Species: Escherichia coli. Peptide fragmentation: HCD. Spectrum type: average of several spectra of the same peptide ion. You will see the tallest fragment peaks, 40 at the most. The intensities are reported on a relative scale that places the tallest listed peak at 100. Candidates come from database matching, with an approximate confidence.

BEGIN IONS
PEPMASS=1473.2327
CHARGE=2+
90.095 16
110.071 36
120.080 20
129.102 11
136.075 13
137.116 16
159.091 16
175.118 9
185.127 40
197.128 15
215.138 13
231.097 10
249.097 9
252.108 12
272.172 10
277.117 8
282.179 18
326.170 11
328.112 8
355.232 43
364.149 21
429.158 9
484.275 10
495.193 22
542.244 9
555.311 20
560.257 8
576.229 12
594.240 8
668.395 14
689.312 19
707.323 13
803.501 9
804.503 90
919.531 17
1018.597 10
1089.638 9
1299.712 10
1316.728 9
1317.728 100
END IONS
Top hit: ITESEFLWQHNQDPMAVDK(+8.01)LAEGIR(+10.01) - high, 99%
Modified residues: a heavy SILAC label on K19 and a heavy SILAC label on R25; Molecular formula: C117[13C]12H199N29[15N]6O41S; Theoretical neutral mass: 2944.4508 Da; Intensity explained: 79%; Backbone bonds with an ion: 13 of 24
Ion assignments: 1317.73 y12+, 804.50 y7+, 355.23 y3+, 185.13 y1+, 110.07 immonium H, 495.19 internal HNQD, 364.15 internal SEF, 120.08 immonium F, 555.31 y5+, 689.31 b6-H2O+, 919.53 y8+, 159.09 immonium W, 197.13 b2-H2O+, 668.40 y6+, 707.32 b6+, 215.14 b2+, 252.11 internal HN, 326.17 b3-H2O+, 484.28 y4+, 1018.60 y9+, 231.10 internal TE, 1299.71 y12-H2O+, 1089.64 y10+, 542.24 b5-H2O+, 277.12 internal EF, 560.26 b5+